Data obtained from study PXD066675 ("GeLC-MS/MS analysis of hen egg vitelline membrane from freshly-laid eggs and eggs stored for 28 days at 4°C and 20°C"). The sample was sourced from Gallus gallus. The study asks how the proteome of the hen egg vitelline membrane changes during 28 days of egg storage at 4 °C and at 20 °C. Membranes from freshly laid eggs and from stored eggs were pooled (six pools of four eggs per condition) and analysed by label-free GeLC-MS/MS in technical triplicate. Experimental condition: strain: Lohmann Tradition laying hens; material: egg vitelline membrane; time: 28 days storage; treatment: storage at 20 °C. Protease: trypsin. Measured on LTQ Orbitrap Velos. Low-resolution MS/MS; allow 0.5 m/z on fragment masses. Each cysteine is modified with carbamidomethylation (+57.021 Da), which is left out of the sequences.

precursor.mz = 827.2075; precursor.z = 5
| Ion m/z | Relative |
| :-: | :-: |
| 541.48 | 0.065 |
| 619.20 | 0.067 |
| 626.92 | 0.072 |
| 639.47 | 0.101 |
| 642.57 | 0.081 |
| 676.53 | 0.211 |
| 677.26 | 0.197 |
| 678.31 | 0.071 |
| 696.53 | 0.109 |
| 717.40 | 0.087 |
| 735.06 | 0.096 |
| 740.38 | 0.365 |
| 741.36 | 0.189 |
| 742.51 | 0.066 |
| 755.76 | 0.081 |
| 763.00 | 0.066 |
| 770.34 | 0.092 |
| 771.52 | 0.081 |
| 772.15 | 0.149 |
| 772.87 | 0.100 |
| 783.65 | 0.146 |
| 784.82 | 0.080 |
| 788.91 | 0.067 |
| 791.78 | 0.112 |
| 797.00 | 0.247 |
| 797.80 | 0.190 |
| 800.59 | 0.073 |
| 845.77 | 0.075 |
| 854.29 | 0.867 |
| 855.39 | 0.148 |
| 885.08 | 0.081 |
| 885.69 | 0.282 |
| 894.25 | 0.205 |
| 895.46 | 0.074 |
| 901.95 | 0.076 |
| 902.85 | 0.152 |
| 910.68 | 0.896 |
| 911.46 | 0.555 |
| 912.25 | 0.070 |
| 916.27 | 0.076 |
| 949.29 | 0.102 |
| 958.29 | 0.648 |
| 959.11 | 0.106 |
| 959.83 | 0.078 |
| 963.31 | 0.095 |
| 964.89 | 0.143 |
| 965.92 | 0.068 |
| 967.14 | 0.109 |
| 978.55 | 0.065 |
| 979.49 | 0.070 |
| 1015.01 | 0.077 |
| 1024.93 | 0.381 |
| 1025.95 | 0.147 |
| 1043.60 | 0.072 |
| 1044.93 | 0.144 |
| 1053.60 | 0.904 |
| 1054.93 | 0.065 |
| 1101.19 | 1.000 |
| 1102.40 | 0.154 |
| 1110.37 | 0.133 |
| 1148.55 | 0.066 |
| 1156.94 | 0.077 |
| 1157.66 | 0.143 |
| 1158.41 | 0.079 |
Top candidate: LM(ox)SDDWSTERPFTGFQLGDILNIQAEVSTENHVPLR (fairly confident)
Molecular formula: C181H279N49O60S; Monoisotopic mass: 4131.0008 Da; Mass error: +0.1 ppm; Cleavages seen: 8 of 35; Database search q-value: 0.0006; From protein: Zona pellucida sperm-binding protein 3 (ZP3, P79762); Measured neutral mass: 4131.001 Da; Order taken from the database: L1-T13, G14-Q16, L17-G18, I23-Q24, A25-R36
Peak annotations: 676.53: y12(2+); 717.40: y6-18; 740.38: y20(3+) or y13(2+); 791.78: b13(2+); 797.00: y14(2+); 854.29: y15(2+); 910.68: y16(2+); 958.29: b16(2+); 967.14: y17(2+); 1024.93: y18(2+); 1156.94: b20(2+)